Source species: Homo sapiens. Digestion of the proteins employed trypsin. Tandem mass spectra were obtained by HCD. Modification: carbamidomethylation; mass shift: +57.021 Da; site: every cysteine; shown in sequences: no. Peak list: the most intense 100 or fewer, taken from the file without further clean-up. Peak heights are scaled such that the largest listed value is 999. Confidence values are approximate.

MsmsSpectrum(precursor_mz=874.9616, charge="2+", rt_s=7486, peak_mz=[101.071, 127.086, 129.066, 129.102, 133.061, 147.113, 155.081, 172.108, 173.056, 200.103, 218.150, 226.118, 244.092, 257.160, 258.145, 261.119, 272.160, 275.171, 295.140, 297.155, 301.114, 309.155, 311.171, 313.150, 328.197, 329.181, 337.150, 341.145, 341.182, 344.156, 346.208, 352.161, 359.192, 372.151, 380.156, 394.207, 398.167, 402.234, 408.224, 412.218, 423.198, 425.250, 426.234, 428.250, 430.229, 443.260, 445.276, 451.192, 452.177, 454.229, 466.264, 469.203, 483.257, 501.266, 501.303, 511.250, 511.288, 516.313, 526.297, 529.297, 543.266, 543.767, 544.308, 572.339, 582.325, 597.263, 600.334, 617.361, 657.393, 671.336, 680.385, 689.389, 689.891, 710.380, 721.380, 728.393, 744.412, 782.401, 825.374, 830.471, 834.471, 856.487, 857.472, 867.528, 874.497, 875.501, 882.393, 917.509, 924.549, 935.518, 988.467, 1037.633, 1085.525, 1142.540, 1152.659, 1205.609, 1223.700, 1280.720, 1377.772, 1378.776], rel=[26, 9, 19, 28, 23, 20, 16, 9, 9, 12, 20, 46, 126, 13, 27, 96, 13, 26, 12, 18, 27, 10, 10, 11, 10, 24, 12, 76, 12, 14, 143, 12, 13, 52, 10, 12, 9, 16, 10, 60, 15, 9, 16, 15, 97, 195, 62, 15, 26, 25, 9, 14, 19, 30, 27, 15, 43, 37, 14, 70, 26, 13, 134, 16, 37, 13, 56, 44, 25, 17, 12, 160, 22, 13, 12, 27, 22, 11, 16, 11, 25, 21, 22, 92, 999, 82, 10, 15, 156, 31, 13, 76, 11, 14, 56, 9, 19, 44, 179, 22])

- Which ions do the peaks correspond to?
  101.071 a(2); 127.086 PG-CO internal; 129.066 b(2); 129.102 y(1)-H2O; 147.113 y(1); 155.081 PG internal; 172.108 QA-CO internal; 173.056 GD internal; 200.103 QA internal; 218.150 y(2); 226.118 QP internal; 244.092 b(3); 297.155 PQA internal; 301.114 GDQ internal; 328.197 y(3)-H2O; 329.181 y(3)-NH3; 341.145 DQP internal; 344.156 a(4); 346.208 y(3); 372.151 b(4); 398.167 GDQP internal; 425.250 y(4)-H2O; 426.234 y(4)-NH3; 443.260 y(4); 451.192 b(5)-H2O; 452.177 b(5)-NH3; 454.229 PGADL internal; 469.203 b(5); 511.250 PGADLG internal; 526.297 y(5)-H2O; 544.308 y(5); 597.263 b(7); 657.393 y(6); 680.385 y(14)-H2O 2+; 689.389 y(14) 2+; 689.891 y(14) 2+ iso1; 744.412 y(15)-H2O 2+; 825.374 b(9); 867.528 y(8); 882.393 b(10); 924.549 y(9); 1037.633 y(10); 1152.659 y(11); 1205.609 b(13); 1223.700 y(12); 1280.720 y(13); 1377.772 y(14); 1378.776 y(14) iso1

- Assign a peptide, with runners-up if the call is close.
  AGDQPGADLGPLITPQAK
Confidence: 99%